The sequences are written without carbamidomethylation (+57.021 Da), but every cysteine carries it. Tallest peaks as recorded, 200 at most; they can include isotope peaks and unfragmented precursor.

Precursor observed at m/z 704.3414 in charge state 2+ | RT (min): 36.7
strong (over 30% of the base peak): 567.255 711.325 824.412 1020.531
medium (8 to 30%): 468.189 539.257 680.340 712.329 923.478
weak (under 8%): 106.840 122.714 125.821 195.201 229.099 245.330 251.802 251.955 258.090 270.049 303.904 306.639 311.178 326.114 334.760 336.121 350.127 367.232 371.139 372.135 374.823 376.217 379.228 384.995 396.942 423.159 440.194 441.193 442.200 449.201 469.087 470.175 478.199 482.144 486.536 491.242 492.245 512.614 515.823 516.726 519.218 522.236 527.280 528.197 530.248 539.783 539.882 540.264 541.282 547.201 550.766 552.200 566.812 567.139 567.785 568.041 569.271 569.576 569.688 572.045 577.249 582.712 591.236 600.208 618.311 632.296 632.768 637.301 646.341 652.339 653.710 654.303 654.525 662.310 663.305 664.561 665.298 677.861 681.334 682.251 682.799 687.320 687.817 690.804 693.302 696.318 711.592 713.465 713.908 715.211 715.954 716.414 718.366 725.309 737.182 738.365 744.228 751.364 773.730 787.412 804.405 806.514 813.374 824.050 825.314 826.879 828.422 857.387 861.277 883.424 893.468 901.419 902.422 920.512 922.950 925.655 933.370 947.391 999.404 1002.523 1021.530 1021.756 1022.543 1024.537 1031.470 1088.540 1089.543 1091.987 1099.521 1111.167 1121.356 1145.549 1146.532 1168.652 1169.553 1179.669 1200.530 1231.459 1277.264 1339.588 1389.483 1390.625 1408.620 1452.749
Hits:
1) CLNPVIGYDAASK [very strong, 99%]
Calculated monoisotopic mass: 1406.6864 Da
Error: -12.9 ppm
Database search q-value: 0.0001
Cleavage: one end was not made by the enzyme
Order not shown by the fragments: C1-L2, A10-K13
Labelled peaks:
  711.325 y7
  1020.531 y10
  824.412 y8
  567.255 b5-17
  680.340 b6-17
  712.329 y7 iso1
  468.189 b4-17
  923.478 y9
  654.303 y6
  567.785 y11(2+)
  371.139 b3-17
  491.242 y5
  1021.530 y10 iso1
  449.201 internal IGYD
  376.217 y4
  1002.523 y10-18
  367.232 internal PVIG

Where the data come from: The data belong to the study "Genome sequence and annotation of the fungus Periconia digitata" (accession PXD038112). Material from Periconia digitata was analysed. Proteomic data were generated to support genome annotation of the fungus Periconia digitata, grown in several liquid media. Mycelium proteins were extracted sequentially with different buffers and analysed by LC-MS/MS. Mycelium ground in liquid nitrogen, sequential Tris/NaCl/urea/guanidine extraction, reduction, alkylation, trypsin digestion, C18 cleanup; nanoUHPLC timsTOF Pro PASEF DDA, Aurora C18 column, 57 min gradient. Recorded for this sample: strain: Y3 (CNCM I-4278); material: mycelium. Enzyme: trypsin. The measurements were made on timsTOF Pro.